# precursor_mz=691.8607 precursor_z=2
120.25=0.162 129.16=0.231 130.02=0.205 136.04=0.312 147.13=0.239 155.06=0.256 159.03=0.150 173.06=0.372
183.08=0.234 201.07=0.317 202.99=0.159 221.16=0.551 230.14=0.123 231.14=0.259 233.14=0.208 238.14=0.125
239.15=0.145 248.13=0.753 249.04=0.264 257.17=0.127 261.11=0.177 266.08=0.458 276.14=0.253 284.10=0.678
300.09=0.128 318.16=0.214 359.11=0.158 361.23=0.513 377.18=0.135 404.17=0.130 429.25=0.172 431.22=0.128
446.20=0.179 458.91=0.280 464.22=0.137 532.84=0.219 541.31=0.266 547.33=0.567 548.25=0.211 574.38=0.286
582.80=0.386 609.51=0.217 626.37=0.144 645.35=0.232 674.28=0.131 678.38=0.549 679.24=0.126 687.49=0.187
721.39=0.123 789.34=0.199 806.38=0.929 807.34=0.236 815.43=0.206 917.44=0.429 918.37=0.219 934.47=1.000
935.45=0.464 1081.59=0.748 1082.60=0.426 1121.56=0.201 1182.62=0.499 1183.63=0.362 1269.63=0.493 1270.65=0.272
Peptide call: LSTFQQMWITK
Estimated probability: 0.99
PTMs: none
Elemental formula: C64H99N15O17S
Explained intensity: 59%
Backbone bonds with an ion: 10 of 10
From protein: Actin, alpha skeletal muscle (ACTA1, P68133)
Residues: 351-361
Species: Homo sapiens
Measured neutral mass: 1381.707 Da
Peptide ends: one end was not made by the enzyme
Stretches of unproven order: none
Ions assigned:
120.25=0.162(?) 129.16=0.231(y1-H2O) 130.02=0.205(?) 136.04=0.312(?) 147.13=0.239(y1) 155.06=0.256(?) 159.03=0.150(Imm-W) 173.06=0.372(a2)
183.08=0.234(b2-H2O) 201.07=0.317(b2) 202.99=0.159(?) 221.16=0.551(?) 230.14=0.123(y2-H2O) 231.14=0.259(y2-NH3) 233.14=0.208(?) 238.14=0.125(?)
239.15=0.145(?) 248.13=0.753(y2) 249.04=0.264(?) 257.17=0.127(?) 261.11=0.177(?) 266.08=0.458(?) 276.14=0.253(?) 284.10=0.678(b3-H2O)
300.09=0.128(?) 318.16=0.214(?) 359.11=0.158(?) 361.23=0.513(y3) 377.18=0.135(?) 404.17=0.130(?) 429.25=0.172(?) 431.22=0.128(b4-H2O)
446.20=0.179(?) 458.91=0.280(y7-H2O++) 464.22=0.137(?) 532.84=0.219(?) 541.31=0.266(y8++) 547.33=0.567(y4) 548.25=0.211(y4 isotope) 574.38=0.286(?)
582.80=0.386(?) 609.51=0.217(?) 626.37=0.144(?) 645.35=0.232(?) 674.28=0.131(?) 678.38=0.549(y5) 679.24=0.126(y5 isotope) 687.49=0.187(?)
721.39=0.123(?) 789.34=0.199(?) 806.38=0.929(y6) 807.34=0.236(y6 isotope) 815.43=0.206(?) 917.44=0.429(?) 918.37=0.219(?) 934.47=1.000(y7)
935.45=0.464(y7 isotope) 1081.59=0.748(y8) 1082.60=0.426(y8 isotope) 1121.56=0.201(?) 1182.62=0.499(y9) 1183.63=0.362(y9 isotope) 1269.63=0.493(y10) 1270.65=0.272(y10 isotope)

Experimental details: The sample derives from Homo sapiens. Conditions of this sample: material: skeletal muscle biopsy; clinical group: healthy (no neuromuscular disorder); extract: whole tissue protein lysate, tryptic digest. The protein sample was treated with trypsin for digestion. Mass spectrometer Orbitrap Fusion Lumos, fragmentation HCD. MS2 resolution: low (0.5 m/z tolerance).